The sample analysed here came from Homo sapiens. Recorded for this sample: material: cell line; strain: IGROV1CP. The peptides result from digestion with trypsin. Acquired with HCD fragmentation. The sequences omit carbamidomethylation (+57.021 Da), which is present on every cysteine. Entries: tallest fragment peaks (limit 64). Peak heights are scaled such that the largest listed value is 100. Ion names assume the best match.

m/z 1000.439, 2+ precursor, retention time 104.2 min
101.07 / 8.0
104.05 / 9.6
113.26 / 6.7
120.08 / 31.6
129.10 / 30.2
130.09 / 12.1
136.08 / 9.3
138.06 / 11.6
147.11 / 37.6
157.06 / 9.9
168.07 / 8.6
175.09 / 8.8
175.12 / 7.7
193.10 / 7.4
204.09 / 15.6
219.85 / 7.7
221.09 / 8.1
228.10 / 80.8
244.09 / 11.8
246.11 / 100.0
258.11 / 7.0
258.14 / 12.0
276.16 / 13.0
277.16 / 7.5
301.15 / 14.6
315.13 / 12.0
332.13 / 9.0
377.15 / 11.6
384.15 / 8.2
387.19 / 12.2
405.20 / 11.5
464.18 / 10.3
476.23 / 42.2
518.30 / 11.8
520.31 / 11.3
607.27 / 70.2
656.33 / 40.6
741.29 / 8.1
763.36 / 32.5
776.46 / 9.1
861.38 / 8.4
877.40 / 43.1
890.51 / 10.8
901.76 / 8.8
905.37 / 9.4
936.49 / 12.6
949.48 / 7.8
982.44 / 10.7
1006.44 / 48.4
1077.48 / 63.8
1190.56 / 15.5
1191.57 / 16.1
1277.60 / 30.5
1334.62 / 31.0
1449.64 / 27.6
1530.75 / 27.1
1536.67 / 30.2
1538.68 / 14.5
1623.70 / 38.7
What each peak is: y1 147.11, y2 276.16, y3 405.20, y4 476.23, y5 607.27, y7 763.36, y8 877.40, y9 1006.44, y10 1077.48, y11 1190.56, y12 1277.60, y13 1334.62, y14 1449.64, y15 1536.67, y16 1623.70, b3 246.11, b4 377.15, b5 464.18, y1-H2O 129.10, y1-NH3 130.09, y2-H2O 258.14, y3-H2O 387.19, b2-H2O 157.06, b3-H2O 228.10, b10-H2O 905.37, internal EN 244.09, internal AEN 315.13, immonium M 104.05, y11 M+1 1191.57
Top candidate: SSAMSSDGSLAENGVMAEEK, 0.99
PTMs: none
Explained intensity: 71%
Bond coverage: 16 of 19
From protein: Constitutive coactivator of PPAR-gamma-like protein 1 (FAM120A, Q9NZB2)
Neutral mass: 1998.863 Da
Order not shown by the fragments: S1-A3, G14-V15